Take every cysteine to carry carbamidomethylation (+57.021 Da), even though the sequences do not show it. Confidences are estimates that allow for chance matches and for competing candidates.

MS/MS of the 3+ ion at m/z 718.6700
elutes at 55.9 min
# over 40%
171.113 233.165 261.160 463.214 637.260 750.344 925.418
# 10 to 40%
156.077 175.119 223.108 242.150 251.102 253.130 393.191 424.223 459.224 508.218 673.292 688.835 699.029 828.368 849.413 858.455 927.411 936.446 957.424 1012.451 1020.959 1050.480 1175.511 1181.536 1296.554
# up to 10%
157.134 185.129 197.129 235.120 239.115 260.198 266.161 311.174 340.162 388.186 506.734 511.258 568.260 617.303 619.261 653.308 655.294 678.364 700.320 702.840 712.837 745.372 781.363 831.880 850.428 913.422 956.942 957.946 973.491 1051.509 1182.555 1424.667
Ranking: {"LGASYTHKDMNSVIEDMSR": 0.99}
PTMs: none
Theoretical neutral mass: 2152.9881 Da
Error: +0.0 ppm
Matched intensity: 51%
Bonds covered: 17 of 18
Residues the ladder does not order: M17-S18
Labelled peaks:
| m/z | ion |
|---|---|
| 750.34 | y6 |
| 637.26 | y5 |
| 171.11 | b2 |
| 508.22 | y4 |
| 393.19 | y3 |
| 1012.45 | y18-NH3^2 |
| 1020.96 | y18^2 |
| 849.41 | y7 |
| 1296.55 | y11 |
| 936.45 | y8 |
| 175.12 | y1 |
| 251.10 | int. SY |
| 1181.54 | y10 |
| 1050.48 | y9 |
| 242.15 | b3 |
| 858.46 | b8 |
| 223.11 | int. SY-CO |
| 913.42 | y15^2 |
| 831.88 | y14^2 |
| 1424.67 | y12 |
| 266.16 | int. HK |
| 781.36 | y13^2 |
| 956.94 | y16^2 |
| 973.49 | b9 |
| 311.17 | b4-H2O |
| 712.84 | y12^2 |
| 702.84 | b13^2 |
| 653.31 | b12^2 |
| 239.12 | int. TH |
| 619.26 | y5-H2O |

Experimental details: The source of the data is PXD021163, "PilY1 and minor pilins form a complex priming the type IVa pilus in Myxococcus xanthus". Sample organism: Myxococcus xanthus DK 1622. Recorded for this sample: strain: DK1622 derivative. Digestion was done with trypsin. MS/MS acquired on Q Exactive.